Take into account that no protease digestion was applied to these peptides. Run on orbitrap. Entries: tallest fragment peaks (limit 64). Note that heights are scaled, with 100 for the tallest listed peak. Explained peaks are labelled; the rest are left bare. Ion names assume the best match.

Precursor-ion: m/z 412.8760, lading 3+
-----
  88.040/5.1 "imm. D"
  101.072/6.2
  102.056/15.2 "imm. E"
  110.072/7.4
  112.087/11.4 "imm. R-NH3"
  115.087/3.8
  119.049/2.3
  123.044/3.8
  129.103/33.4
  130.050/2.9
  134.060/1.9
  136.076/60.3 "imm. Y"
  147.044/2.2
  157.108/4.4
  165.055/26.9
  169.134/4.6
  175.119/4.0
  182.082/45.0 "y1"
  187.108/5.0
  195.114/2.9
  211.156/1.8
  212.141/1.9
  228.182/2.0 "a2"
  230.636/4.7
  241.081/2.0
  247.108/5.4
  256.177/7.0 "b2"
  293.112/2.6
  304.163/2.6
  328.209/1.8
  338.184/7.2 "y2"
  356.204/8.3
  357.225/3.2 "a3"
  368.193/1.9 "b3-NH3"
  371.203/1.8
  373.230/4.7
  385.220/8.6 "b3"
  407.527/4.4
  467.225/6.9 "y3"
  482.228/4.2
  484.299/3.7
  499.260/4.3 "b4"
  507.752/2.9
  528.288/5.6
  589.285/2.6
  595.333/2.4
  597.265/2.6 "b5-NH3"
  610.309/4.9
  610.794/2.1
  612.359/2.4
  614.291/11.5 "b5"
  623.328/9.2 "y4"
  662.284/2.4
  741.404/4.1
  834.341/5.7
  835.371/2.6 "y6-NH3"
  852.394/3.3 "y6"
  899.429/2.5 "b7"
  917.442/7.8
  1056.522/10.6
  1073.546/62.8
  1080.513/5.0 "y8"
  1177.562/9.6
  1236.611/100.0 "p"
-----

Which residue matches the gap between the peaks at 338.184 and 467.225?
The gap is 129.041, which matches glutamate (E), residue mass 129.043.

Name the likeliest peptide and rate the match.
RVENDRERY (confident)

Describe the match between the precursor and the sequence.
m/z calculated: 412.8742. Resulting error: +4.4 ppm.

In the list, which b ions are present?
b2, b3, b4, b5 and b7.